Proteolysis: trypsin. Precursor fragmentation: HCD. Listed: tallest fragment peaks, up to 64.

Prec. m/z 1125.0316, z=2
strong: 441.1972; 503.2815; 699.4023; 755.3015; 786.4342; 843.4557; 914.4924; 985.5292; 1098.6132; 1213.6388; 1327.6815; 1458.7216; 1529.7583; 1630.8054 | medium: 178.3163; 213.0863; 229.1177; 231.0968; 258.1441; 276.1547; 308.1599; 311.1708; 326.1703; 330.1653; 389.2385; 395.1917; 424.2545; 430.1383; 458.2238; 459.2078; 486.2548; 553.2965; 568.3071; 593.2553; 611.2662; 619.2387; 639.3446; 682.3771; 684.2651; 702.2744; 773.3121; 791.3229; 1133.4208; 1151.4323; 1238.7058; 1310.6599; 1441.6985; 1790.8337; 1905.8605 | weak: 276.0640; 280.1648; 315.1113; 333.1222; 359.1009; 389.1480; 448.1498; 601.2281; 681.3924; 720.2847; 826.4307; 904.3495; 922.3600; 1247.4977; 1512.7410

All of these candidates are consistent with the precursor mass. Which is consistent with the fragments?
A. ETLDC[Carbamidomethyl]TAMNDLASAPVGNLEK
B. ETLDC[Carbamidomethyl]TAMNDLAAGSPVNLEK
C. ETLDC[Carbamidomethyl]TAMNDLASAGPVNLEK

It's B: ETLDC[Carbamidomethyl]TAMNDLAAGSPVNLEK. Matched fragment ions of the b and y series: 20 for A, 23 for B and 21 for C.

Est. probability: 0.90
Labelled peaks: [(276.1547, "y2"), (389.2385, "y3"), (503.2815, "y4"), (699.4023, "y6"), (786.4342, "y7"), (843.4557, "y8"), (914.4924, "y9"), (985.5292, "y10"), (1098.6132, "y11"), (1213.6388, "y12"), (1327.6815, "y13"), (1458.7216, "y14"), (1529.7583, "y15"), (1630.8054, "y16"), (1790.8337, "y17"), (1905.8605, "y18"), (231.0968, "b2"), (459.2078, "b4"), (619.2387, "b5"), (720.2847, "b6"), (791.3229, "b7"), (922.3600, "b8"), (1151.4323, "b10"), (258.1441, "y2-H2O"), (486.2548, "y4-NH3"), (681.3924, "y6-H2O"), (682.3771, "y6-NH3"), (826.4307, "y8-NH3"), (1310.6599, "y13-NH3"), (1441.6985, "y14-NH3"), (1512.7410, "y15-NH3"), (213.0863, "b2-H2O"), (326.1703, "b3-H2O"), (441.1972, "b4-H2O"), (601.2281, "b5-H2O"), (702.2744, "b6-H2O"), (773.3121, "b7-H2O"), (904.3495, "b8-H2O"), (1133.4208, "b10-H2O"), (1247.4977, "b11-NH3"), (229.1177, "int. LD"), (276.0640, "int. DC[Carbamidomethyl]"), (311.1708, "int. PVN"), (315.1113, "int. C[Carbamidomethyl]TA-H2O"), (330.1653, "int. TLD"), (333.1222, "int. C[Carbamidomethyl]TA"), (389.1480, "int. LDC[Carbamidomethyl]"), (424.2545, "int. PVNL"), (448.1498, "int. DC[Carbamidomethyl]TA"), (553.2965, "int. PVNLE")]